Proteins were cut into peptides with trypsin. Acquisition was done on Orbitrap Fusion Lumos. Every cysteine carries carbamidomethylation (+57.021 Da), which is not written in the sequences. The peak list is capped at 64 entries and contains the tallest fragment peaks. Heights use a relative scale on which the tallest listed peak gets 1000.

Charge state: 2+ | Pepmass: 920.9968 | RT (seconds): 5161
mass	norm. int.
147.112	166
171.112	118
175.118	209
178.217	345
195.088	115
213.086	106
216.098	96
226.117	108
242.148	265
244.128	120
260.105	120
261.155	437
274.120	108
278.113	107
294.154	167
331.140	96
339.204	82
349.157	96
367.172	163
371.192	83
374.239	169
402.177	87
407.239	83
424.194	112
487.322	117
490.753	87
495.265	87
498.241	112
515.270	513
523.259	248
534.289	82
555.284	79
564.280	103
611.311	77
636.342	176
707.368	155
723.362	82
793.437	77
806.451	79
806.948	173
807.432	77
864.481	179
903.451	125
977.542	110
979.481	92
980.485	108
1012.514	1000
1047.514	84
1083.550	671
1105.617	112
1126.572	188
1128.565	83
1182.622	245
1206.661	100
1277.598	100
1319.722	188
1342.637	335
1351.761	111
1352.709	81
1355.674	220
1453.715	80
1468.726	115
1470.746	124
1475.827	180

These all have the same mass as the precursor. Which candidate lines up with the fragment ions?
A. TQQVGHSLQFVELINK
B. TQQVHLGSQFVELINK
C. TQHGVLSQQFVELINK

Answer: C

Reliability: 99%
Peak labels:
| m/z | ion |
|---|---|
| 261.155 | y(2) |
| 523.259 | b(5) |
| 1126.572 | b(10) |
| 636.342 | b(6) |
| 374.239 | y(3) |
| 294.154 | internal-HGV |
| 147.112 | y(1) |
| 367.172 | b(3) |
| 244.128 | y(2)-NH3 |
| 487.322 | y(4) |
| 424.194 | b(4) |
| 980.485 | b(9) 13C |
| 213.086 | b(2)-NH3 |
| 349.157 | b(3)-H2O |
| 979.481 | b(9) |
| 495.265 | a(5) |
| 407.239 | internal-HGVL |
| 806.451 | y(14)++ |
Likely co-fragmented peptide: VAAMQCVAPSIAEPGWR/2 at m/z 921.95, with b(2) 171.112, y(1) 175.118, b(3) 242.148, y(4) 515.270, y(9) 1012.514, y(10) 1083.550, y(11) 1182.622